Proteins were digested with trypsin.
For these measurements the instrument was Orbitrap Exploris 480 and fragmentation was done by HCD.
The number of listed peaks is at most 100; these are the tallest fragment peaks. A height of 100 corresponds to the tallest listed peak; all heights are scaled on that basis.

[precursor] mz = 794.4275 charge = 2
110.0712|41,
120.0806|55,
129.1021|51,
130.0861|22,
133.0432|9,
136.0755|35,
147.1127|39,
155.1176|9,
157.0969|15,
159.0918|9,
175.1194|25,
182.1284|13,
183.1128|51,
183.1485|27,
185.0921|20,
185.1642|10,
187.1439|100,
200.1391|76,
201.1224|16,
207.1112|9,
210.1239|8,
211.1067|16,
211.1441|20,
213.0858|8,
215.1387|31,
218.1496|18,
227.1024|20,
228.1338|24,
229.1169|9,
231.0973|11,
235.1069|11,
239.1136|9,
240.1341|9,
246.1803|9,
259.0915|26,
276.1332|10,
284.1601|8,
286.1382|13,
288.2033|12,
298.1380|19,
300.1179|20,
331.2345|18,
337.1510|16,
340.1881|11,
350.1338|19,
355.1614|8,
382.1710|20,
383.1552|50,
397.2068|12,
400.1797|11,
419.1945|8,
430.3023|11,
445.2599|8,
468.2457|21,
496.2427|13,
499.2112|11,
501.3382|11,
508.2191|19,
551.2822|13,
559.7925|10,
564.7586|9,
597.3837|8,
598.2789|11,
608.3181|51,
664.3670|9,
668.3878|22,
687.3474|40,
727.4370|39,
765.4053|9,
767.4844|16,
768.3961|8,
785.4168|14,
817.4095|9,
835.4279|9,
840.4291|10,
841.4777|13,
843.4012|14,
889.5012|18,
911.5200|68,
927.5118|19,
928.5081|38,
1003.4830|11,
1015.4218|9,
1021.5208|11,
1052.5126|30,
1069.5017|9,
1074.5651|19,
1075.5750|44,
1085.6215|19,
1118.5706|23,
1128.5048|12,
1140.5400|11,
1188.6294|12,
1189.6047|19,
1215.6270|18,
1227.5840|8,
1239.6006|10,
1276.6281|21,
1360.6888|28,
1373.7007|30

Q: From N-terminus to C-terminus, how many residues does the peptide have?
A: It contains 15 residues.

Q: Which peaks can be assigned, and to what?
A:
147.1127 → y1
218.1496 → y2
331.2345 → y3
430.3023 → y4
501.3382 → y5
727.4370 → y7
841.4777 → y8
928.5081 → y9
1075.5750 → y10
228.1338 → b2
400.1797 → b4
129.1021 → y1-H2O
130.0861 → y1-NH3
201.1224 → y2-NH3
210.1239 → b2-H2O
211.1067 → b2-NH3
382.1710 → b4-H2O
383.1552 → b4-NH3
496.2427 → b5-NH3
843.4012 → b8-H2O
1069.5017 → b10-H2O
1140.5400 → b11-H2O
1239.6006 → b12-H2O
200.1391 → a2
785.4168 → prec-H2O++
286.1382 → int(GDI)
298.1380 → int(PEA)
397.2068 → int(PEAV)
120.0806 → F immonium

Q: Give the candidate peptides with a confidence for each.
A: QVGDIFSNPEAVLAK
Estimated probability: 0.90

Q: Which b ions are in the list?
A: b2 and b4.

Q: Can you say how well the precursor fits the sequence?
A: The expected m/z is 794.4225, making the error +6.3 ppm.